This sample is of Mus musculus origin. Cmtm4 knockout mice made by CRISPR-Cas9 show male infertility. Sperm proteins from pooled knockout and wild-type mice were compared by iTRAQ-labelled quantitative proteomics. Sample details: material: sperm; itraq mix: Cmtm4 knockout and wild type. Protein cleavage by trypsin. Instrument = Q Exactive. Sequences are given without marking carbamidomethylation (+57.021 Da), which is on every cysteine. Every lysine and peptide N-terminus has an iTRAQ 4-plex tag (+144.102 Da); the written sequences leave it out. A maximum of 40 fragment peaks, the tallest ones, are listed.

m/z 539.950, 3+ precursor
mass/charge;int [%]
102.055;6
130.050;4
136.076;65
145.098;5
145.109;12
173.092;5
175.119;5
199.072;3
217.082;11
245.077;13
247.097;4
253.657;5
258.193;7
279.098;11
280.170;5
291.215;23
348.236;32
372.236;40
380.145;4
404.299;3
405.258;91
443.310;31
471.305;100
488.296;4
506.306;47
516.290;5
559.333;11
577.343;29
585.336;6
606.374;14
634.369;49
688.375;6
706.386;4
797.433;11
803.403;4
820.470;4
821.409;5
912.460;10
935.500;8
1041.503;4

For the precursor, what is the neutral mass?
1616.828 Da, which is the difference m/z − 1.00728 multiplied by 3.

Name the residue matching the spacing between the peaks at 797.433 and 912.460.
A gap of 115.027 fits asparagine (N) with deamidation, residue mass 115.027.

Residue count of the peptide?
The peptide is 12 residues long.

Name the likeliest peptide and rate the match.
INVYYN(+0.98)EATGGK
P(correct): 99%

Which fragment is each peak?
y1 = 291.215, y2 = 348.236, y3 = 405.258, y4 = 506.306, y4^2 = 253.657, y5 = 577.343, y6 = 706.386, y7 = 821.409, b1 = 258.193, b2 = 372.236, b3 = 471.305, b4 = 634.369, b5 = 797.433, b6 = 912.460, b7 = 1041.503, y4-H2O = 488.296, y5-H2O = 559.333, y5-H2O^2 = 280.170, y6-H2O = 688.375, y7-H2O = 803.403, a3 = 443.310, a4 = 606.374, int. AT-CO = 145.098, int. AT = 173.092, int. N(+0.98)E-CO = 217.082, int. N(+0.98)E = 245.077, int. YN(+0.98) = 279.098, immonium E = 102.055, immonium Y = 136.076, tag ion = 145.109

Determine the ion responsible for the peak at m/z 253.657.
What appears at m/z 253.657 is y4^2, namely the last 4 residues (TGGK), charge 2+.

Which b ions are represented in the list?
b1, b2, b3, b4, b5, b6 and b7.

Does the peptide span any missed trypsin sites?
There are none.

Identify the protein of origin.
Tubulin beta-4B chain (Tubb4b, P68372), residues 47 to 58.